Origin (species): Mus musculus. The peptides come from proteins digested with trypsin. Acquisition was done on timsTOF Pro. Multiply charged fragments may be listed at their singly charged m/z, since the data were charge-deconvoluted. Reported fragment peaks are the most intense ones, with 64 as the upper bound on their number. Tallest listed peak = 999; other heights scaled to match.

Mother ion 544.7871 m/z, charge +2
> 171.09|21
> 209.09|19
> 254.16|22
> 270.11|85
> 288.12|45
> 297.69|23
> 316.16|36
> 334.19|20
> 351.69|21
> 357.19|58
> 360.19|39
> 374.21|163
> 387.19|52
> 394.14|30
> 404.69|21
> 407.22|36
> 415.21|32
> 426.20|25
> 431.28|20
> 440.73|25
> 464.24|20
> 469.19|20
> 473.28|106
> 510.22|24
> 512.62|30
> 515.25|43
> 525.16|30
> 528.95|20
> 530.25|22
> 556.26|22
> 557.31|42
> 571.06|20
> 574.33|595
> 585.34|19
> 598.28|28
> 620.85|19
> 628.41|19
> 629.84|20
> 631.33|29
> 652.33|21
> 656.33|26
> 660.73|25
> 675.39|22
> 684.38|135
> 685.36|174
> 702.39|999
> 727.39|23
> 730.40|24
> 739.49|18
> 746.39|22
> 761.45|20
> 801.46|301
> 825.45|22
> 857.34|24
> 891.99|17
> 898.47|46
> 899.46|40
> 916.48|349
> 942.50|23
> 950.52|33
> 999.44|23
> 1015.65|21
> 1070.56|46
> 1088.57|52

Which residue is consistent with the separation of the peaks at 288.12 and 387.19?
The residue matching the gap of 99.07 is valine (V), residue mass 99.07.

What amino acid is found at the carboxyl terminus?
Arginine, R.

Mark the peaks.
374.21: y3 +AQR | 473.28: y4 +V | 574.33: y5 +T | 702.39: y6 +Q | 351.69: y6++ | 801.46: y7 +V | 916.48: y8 +D | 288.12: b3 +ATD | 387.19: b4 +V | 515.25: b5 +Q | 357.19: y3-NH3 | 557.31: y5-NH3 | 684.38: y6-H2O | 685.36: y6-NH3 | 898.47: y8-H2O | 899.46: y8-NH3 | 270.11: b3-H2O | 598.28: b6-H2O | 1088.57: parent

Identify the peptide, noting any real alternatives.
ATDVQTVAQR [firm, 99%]

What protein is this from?
Proteasome subunit beta type-3 (Psmb3, Q9R1P1), residues 57 to 66.

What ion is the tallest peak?
The peak at m/z 702.39 is the ion y6, which here means the last 6 residues (QTVAQR), charge 1+.

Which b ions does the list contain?
b3, b4 and b5.

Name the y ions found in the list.
y3, y4, y5, y6, y7 and y8.